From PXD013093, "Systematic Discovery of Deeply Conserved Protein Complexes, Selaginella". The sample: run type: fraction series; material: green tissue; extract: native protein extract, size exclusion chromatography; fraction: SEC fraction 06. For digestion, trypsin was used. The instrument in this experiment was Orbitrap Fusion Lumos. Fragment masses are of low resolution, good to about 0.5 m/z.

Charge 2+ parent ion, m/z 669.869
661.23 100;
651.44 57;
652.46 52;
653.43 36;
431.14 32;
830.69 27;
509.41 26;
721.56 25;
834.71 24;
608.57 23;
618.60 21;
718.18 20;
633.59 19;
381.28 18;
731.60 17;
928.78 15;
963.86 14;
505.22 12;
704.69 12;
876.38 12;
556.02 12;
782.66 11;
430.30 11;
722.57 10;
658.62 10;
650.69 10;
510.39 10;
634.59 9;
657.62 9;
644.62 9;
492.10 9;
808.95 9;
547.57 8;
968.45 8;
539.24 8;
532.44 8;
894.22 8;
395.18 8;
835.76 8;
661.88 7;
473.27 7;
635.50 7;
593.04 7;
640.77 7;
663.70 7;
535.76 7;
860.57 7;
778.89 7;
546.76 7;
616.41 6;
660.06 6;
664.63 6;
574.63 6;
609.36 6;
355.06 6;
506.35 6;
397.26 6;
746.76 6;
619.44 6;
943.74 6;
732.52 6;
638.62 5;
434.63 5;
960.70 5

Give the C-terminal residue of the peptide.
K = lysine.

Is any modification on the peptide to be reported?
Nope.

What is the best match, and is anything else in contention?
1. DLFELIVNTFK, 0.99

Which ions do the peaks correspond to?
* 509.41 = y4
* 510.39 = y4 M+1
* 556.02 = y9²⁺
* 608.57 = y5
* 618.60 = b5
* 619.44 = b5 M+1
* 661.23 = precursor-H2O²⁺
* 721.56 = y6
* 722.57 = y6 M+1
* 731.60 = b6
* 732.52 = b6 M+1
* 830.69 = b7
* 834.71 = y7
* 835.76 = y7 M+1
* 963.86 = y8

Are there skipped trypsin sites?
No site was missed.

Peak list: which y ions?
y4, y5, y6, y7, y8 and y9.

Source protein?
Uncharacterized protein (SELMODRAFT_131885, D8T4L2), residues 70 to 80; the same sequence is also encoded elsewhere (other genes: 1).

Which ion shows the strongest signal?
Ion precursor-H2O²⁺ is the peak at m/z 661.23: the whole peptide after loss of water.